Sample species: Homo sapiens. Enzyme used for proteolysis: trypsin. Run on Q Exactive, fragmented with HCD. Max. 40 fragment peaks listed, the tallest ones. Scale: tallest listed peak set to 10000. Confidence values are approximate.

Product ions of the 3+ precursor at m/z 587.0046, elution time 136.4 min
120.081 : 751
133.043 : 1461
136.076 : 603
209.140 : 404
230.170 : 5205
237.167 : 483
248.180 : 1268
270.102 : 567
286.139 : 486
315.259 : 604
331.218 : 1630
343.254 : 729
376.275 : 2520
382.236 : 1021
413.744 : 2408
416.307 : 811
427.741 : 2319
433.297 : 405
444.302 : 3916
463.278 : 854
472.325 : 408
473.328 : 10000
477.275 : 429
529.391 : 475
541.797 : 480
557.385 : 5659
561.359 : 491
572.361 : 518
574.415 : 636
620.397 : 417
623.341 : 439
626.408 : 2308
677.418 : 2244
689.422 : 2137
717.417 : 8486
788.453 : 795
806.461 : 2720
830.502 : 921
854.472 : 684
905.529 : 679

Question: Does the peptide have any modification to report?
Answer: Yes, the peptide is modified: a TMT 6/10/11-plex tag on the N-terminus, carbamidomethylation on C4 and a TMT 6/10/11-plex tag on K11.

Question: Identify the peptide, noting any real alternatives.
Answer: (+229.16)-TIIC(+57.02)HVEGFPK(+229.16)
Assignment confidence: firm, 99%

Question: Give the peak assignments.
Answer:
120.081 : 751 imm F
133.043 : 1461 imm C(cam)
136.076 : 603 unknown
209.140 : 404 unknown
230.170 : 5205 cleaved tag
237.167 : 483 y2²⁺
248.180 : 1268 unknown
270.102 : 567 unknown
286.139 : 486 internal VEG
315.259 : 604 unknown
331.218 : 1630 b1
343.254 : 729 unknown
376.275 : 2520 y1
382.236 : 1021 unknown
413.744 : 2408 unknown
416.307 : 811 a2
427.741 : 2319 b5²⁺
433.297 : 405 unknown
444.302 : 3916 b2
463.278 : 854 unknown
472.325 : 408 unknown
473.328 : 10000 y2
477.275 : 429 b6²⁺
529.391 : 475 a3
541.797 : 480 b7²⁺
557.385 : 5659 b3
561.359 : 491 unknown
572.361 : 518 unknown
574.415 : 636 unknown
620.397 : 417 y3
623.341 : 439 unknown
626.408 : 2308 unknown
677.418 : 2244 y4
689.422 : 2137 a4
717.417 : 8486 b4
788.453 : 795 y5-H2O
806.461 : 2720 y5
830.502 : 921 unknown
854.472 : 684 b5
905.529 : 679 y6

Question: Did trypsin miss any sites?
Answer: No site was missed.

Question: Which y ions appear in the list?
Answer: y1, y2, y3, y4, y5 and y6.

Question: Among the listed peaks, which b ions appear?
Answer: b1, b2, b3, b4, b5, b6 and b7.